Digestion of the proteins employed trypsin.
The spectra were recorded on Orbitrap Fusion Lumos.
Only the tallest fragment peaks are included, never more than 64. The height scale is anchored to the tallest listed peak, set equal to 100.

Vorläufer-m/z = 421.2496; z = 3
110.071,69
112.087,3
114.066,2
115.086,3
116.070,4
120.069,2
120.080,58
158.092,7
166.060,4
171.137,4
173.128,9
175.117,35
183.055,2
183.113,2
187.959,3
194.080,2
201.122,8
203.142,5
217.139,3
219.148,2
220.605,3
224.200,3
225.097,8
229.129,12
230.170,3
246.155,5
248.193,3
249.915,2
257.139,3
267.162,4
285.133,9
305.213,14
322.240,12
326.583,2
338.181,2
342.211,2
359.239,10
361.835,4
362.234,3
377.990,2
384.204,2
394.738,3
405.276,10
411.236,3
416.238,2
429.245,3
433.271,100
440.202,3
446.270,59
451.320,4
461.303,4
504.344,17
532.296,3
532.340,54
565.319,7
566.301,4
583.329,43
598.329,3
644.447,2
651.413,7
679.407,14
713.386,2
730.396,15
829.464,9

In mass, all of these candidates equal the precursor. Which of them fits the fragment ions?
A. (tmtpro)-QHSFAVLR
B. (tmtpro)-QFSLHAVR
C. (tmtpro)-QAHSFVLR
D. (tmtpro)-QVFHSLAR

Result: D, (tmtpro)-QVFHSLAR. b and y ion matches: 3 for A, 3 for B, 3 for C and 10 for D.

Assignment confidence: 0.99
Matched peaks: imm. H 110.071; imm. R-NH3 112.087; imm. F 120.080; y1-NH3 158.092; internal SL-CO 173.128; y1 175.117; internal SL-H2O 183.113; internal SL 201.122; internal HS 225.097; y2-NH3 229.129; y2 246.155; internal FH-CO 257.139; internal FH 285.133; tag ion 305.213; internal HSL 338.181; y3-NH3 342.211; y3 359.239; internal VFH 384.204; a1 405.276; y4-NH3 429.245; b1 433.271; y4 446.270; a2 504.344; b2 532.340; y5-H2O 565.319; y5-NH3 566.301; y5 583.329; a3 651.413; b3 679.407; y6 730.396; y7 829.464